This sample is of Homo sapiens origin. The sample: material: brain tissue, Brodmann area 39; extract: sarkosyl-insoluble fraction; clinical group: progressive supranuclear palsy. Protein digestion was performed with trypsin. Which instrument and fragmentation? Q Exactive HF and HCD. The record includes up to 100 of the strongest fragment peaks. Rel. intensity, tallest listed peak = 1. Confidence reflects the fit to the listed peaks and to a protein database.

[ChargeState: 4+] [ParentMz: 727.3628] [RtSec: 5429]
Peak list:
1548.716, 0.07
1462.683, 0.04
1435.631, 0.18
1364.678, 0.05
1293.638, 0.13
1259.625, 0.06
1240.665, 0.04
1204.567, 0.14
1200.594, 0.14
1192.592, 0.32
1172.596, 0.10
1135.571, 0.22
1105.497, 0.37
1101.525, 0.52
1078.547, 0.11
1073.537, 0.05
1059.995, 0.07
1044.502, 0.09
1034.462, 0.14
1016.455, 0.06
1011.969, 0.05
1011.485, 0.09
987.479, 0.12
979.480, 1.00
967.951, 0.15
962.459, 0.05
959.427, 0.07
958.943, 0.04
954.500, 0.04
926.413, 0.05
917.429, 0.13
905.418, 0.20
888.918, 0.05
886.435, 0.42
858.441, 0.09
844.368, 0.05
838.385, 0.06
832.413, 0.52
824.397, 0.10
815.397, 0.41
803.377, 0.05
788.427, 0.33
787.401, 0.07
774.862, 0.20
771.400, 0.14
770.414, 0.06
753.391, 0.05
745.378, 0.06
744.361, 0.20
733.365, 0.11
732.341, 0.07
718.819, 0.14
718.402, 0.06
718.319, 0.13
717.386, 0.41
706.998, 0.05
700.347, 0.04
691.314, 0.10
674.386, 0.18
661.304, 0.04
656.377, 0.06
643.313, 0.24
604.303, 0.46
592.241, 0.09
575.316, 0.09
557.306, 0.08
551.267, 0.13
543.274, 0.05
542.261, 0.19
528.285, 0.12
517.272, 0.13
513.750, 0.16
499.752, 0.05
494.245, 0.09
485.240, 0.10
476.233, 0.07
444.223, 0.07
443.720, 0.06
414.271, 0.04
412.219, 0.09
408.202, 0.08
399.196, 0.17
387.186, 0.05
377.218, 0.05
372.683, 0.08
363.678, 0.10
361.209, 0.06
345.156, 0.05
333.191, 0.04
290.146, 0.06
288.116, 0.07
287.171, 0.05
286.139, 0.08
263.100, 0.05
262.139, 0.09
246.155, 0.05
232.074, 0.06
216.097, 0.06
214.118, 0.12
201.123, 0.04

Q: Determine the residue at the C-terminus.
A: K (lysine).

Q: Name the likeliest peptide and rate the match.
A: KTFPTVNPSTGEVICQVAEGDKEDVDK, probability 0.90

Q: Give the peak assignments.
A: 262.139 y2, 361.209 y3, 476.233 y4, 733.365 y6, 905.418 y8, 1034.462 y9, 1105.497 y10, 1204.567 y11, 1435.631 y13, 718.319 y13 2+, 1548.716 y14, 774.862 y14 2+, 824.397 y15 2+, 888.918 y16 2+, 917.429 y17 2+, 967.951 y18 2+, 1059.995 y20 2+, 706.998 y20 3+, 377.218 b3, 575.316 b5, 674.386 b6, 788.427 b7, 1259.625 b12, 1016.455 y9-H2O, 815.397 y15-H2O 2+, 958.943 y18-H2O 2+, 557.306 b5-H2O, 656.377 b6-H2O, 770.414 b7-H2O, 771.400 b7-NH3, 954.500 b9-H2O, 286.139 int. PST, 288.116 int. TGE, 345.156 int. ICQ, 387.186 int. TGEV, 412.219 int. PTVN, 444.223 int. VICQ, 718.819 y13 2+ M+1

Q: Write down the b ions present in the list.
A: b3, b5, b6, b7 and b12.

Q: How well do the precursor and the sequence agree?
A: The theoretical value, m/z 727.3577, yields a relative error of +7.1 ppm.

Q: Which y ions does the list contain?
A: y2, y3, y4, y6, y8, y9, y10, y11, y13, y14, y15, y16, y17, y18 and y20.

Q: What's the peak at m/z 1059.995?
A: The peak at m/z 1059.995 is y20 2+: the last 20 residues (PSTGEVICQVAEGDKEDVDK), charge 2+.